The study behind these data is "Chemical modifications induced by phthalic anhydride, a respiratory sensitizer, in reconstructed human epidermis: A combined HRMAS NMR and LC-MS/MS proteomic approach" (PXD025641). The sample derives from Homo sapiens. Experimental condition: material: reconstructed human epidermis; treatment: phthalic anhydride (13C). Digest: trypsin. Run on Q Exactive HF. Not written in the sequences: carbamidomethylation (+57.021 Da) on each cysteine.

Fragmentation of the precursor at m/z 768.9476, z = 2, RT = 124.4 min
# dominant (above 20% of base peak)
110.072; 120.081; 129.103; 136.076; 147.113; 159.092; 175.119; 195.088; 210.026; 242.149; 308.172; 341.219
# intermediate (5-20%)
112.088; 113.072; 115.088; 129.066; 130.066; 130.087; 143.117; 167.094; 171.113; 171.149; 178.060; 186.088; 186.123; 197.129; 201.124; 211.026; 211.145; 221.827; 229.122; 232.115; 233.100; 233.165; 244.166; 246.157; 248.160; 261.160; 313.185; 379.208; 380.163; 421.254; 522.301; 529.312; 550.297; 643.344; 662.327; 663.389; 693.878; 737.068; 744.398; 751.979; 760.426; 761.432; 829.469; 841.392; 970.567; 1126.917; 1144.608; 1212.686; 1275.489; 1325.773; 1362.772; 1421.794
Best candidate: GHILELLTEVTRR
Confidence: 99%
Mods: none
Error: +1.5 ppm
Intensity explained: 40%
Cleavages seen: 7 of 12
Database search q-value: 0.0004
Protein: Caspase-14 (CASP14, P31944)
Location: 200-212
Organism: Homo sapiens
Measured neutral mass: 1535.881 Da
Fragment assignments:
- y1, 175.119
- y6, 761.432
- b2, 195.088
- b3, 308.172
- b4, 421.254
- b5, 550.297
- b6, 663.389
- b12, 1362.772
- y5-NH3, 643.344
- y6-NH3, 744.398
- y8-NH3, 970.567
- y10-NH3, 1212.686
- y11-NH3, 1325.773
- a2, 167.094
- a5, 522.301
- parent-NH3^2, 760.426
- imm(H), 110.072
- imm(R-NH3), 112.088